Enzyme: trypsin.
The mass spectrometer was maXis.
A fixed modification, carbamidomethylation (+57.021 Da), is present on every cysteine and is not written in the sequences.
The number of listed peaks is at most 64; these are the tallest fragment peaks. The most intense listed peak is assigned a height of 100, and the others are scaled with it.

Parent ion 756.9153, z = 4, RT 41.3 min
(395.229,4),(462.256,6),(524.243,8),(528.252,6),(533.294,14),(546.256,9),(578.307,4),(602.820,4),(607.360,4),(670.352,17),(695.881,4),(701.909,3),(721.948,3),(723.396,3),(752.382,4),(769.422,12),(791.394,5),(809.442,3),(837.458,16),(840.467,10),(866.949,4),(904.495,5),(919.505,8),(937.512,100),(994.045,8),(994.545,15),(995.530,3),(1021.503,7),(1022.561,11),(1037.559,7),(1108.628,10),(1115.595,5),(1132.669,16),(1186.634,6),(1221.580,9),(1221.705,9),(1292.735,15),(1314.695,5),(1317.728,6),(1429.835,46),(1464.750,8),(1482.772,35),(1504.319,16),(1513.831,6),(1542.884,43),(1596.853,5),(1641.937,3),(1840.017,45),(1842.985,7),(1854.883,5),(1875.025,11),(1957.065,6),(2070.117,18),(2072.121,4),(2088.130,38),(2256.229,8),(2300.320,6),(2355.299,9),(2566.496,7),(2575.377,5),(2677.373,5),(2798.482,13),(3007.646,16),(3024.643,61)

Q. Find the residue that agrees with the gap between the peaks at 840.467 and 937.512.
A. The spacing of 97.045 matches proline (P), whose residue mass is 97.053.

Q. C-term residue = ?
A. K (lysine).

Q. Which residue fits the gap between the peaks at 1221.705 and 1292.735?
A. The gap amounts to 71.030; the matching residue is alanine (A) at residue mass 71.037.

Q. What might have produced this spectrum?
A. LLSHCLLVTLAAHLPAEFTPAVHASLDK 0.99

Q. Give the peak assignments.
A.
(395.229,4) [unknown],(462.256,6) [y4+],(524.243,8) [unknown],(528.252,6) [unknown],(533.294,14) [y5+],(546.256,9) [int(PAEFT)],(578.307,4) [y16+++],(602.820,4) [unknown],(607.360,4) [unknown],(670.352,17) [y6+],(695.881,4) [unknown],(701.909,3) [unknown],(721.948,3) [unknown],(723.396,3) [unknown],(752.382,4) [unknown],(769.422,12) [y7+],(791.394,5) [unknown],(809.442,3) [unknown],(837.458,16) [b7+],(840.467,10) [y8+],(866.949,4) [y16++],(904.495,5) [y25+++],(919.505,8) [y9-H2O+],(937.512,100) [y9+],(994.045,8) [b18++],(994.545,15) [y19++],(995.530,3) [unknown],(1021.503,7) [unknown],(1022.561,11) [unknown],(1037.559,7) [unknown],(1108.628,10) [unknown],(1115.595,5) [unknown],(1132.669,16) [b10-H2O+],(1186.634,6) [unknown],(1221.580,9) [unknown],(1221.705,9) [b11+],(1292.735,15) [b12+],(1314.695,5) [unknown],(1317.728,6) [unknown],(1429.835,46) [unknown],(1464.750,8) [y14-H2O+],(1482.772,35) [y14+],(1504.319,16) [unknown],(1513.831,6) [unknown],(1542.884,43) [b14+],(1596.853,5) [unknown],(1641.937,3) [unknown],(1840.017,45) [b17+],(1842.985,7) [unknown],(1854.883,5) [unknown],(1875.025,11) [unknown],(1957.065,6) [unknown],(2070.117,18) [b19-H2O+],(2072.121,4) [unknown],(2088.130,38) [b19+],(2256.229,8) [b21+],(2300.320,6) [unknown],(2355.299,9) [b22+],(2566.496,7) [unknown],(2575.377,5) [unknown],(2677.373,5) [unknown],(2798.482,13) [y26+],(3007.646,16) [unknown],(3024.643,61) [precursor+]